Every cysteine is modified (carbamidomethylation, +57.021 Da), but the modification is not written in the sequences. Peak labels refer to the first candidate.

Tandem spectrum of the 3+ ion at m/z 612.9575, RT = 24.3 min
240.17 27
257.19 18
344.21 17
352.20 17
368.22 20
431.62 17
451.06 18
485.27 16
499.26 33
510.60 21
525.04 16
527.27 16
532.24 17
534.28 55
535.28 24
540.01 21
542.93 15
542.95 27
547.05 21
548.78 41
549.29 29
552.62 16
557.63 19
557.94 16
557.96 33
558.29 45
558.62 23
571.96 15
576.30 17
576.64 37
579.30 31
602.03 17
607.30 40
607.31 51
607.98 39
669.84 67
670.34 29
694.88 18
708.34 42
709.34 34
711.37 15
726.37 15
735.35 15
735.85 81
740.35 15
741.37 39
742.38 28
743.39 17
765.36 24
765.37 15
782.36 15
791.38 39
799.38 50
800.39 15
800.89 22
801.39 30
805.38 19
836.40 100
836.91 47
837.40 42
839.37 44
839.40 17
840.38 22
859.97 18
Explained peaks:
579.30 y5
708.34 y6
839.37 y7
548.78 y9^2
669.84 y11^2
735.35 y12^2
799.38 y13^2
240.17 b2
368.22 b3
499.26 b4
741.37 b6
765.36 b12^2
800.89 b13^2
534.28 b13^3
836.40 b14^2
558.29 b14^3
607.31 precursor-H2O^3
Top candidate: (-17.03)-QKQMIEEKMERDAAF
Confidence: 99%
Formula: C78H125N21O26S2; Share of listed intensity explained: 39%; Bonds covered: 10 of 14; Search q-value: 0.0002; Observed mass: 1835.851 Da; Order not shown by the fragments: Q1-K2, I5-E6, E7-K8, R11-D12

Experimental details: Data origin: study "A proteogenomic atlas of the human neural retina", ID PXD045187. Species sampled: Homo sapiens. Conditions of this sample: material: neural retina; clinical group: healthy (no visual impairment). For digestion, chymotrypsin was used. MS used: timsTOF Pro 2. Fragment tolerance: 0.5 m/z.